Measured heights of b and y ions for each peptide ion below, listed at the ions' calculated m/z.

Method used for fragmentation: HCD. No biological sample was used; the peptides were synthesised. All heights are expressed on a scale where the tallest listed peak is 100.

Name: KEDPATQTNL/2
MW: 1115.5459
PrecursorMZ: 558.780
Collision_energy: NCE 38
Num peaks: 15
132.102 28 y1
246.145 29 y2
258.145 14 b2
271.134 3 b5^2+
321.658 7 b6^2+
347.193 9 y3
373.172 97 b3
436.211 3 b8^2+
470.225 25 b4
541.262 100 b5
642.309 56 b6
744.389 2 y7
770.368 40 b7
871.416 17 b8
985.458 10 b9

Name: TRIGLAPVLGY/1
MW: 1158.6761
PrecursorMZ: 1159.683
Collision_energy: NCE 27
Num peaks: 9
258.156 15 b2
541.346 11 b5
548.308 100 y5
612.383 54 b6
619.345 21 y6
808.504 14 b8
902.535 17 y9
921.588 20 b9
978.609 30 b10

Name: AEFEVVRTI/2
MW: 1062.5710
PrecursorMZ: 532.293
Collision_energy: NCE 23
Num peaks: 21
132.102 3 y1
201.087 82 b2
233.150 12 y2
294.197 1 y5^2+
348.155 21 b3
358.719 1 y6^2+
389.251 33 y3
416.222 5 b7^2+
432.253 90 y7^2+
466.745 5 b8^2+
477.198 25 b4
488.319 70 y4
496.774 3 y8^2+
576.266 18 b5
587.388 82 y5
675.335 6 b6
716.430 66 y6
831.436 15 b7
863.499 100 y7
932.484 5 b8
992.541 1 y8

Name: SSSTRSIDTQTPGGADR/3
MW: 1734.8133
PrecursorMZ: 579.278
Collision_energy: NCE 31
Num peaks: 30
175.071 6 b2
175.119 8 y1
181.095 1 y3^2+
286.643 48 y6^2+
290.146 1 y2
337.167 5 y7^2+
361.183 1 y3
417.701 1 b8^2+
418.204 6 y4
468.225 5 b9^2+
475.226 23 y5
519.252 2 b5
532.254 3 b10^2+
565.775 1 y11^2+
572.279 100 y6
582.778 7 b11^2+
606.284 2 b6
673.326 17 y7
687.342 1 y13^2+
719.368 7 b7
737.866 1 y14^2+
781.382 5 y15^2+
801.385 2 y8
824.898 1 y16^2+
834.395 19 b8
902.433 1 y9
935.443 9 b9
1017.460 1 y10
1063.501 11 b10
1164.549 9 b11

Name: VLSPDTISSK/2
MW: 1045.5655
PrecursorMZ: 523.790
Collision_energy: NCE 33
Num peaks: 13
147.113 3 y1
213.160 46 b2
234.145 4 y2
300.192 9 b3
321.177 18 y3
374.198 40 y7^2+
417.714 13 y8^2+
434.261 8 y4
535.309 19 y5
650.336 20 y6
747.388 57 y7
834.420 100 y8
947.504 14 y9

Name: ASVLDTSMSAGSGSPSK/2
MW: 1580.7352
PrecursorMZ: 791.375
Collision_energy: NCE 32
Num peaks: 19
147.113 18 y1
159.076 13 b2
234.145 10 y2
258.145 47 b3
331.198 73 y3
371.229 12 b4
418.230 14 y4
475.251 19 y5
486.256 7 b5
562.283 14 y6
587.304 7 b6
619.305 50 y7
690.342 38 y8
777.374 73 y9
908.414 54 y10
995.446 71 y11
1096.494 57 y12
1211.521 100 y13
1324.605 43 y14

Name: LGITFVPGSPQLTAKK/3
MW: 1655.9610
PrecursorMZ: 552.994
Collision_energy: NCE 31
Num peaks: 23
147.113 7 y1
171.113 11 b2
275.208 4 y2
284.197 4 b3
346.245 1 y3
385.245 4 b4
393.248 9 y7^2+
436.764 2 y8^2+
447.293 6 y4
513.801 100 y10^2+
532.313 2 b5
560.377 4 y5
563.335 15 y11^2+
631.381 1 b6
636.869 3 y12^2+
687.393 7 y13^2+
743.935 1 y14^2+
772.446 4 y15^2+
785.488 19 y7
872.520 4 y8
929.541 11 y9
1026.594 73 y10
1125.663 4 y11

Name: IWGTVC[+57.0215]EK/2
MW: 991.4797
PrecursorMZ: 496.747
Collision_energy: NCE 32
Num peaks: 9
147.113 3 y1
276.155 5 y2
300.171 12 b2
436.186 26 y3
440.205 3 y7^2+
535.254 11 y4
636.302 7 y5
693.324 100 y6
879.403 40 y7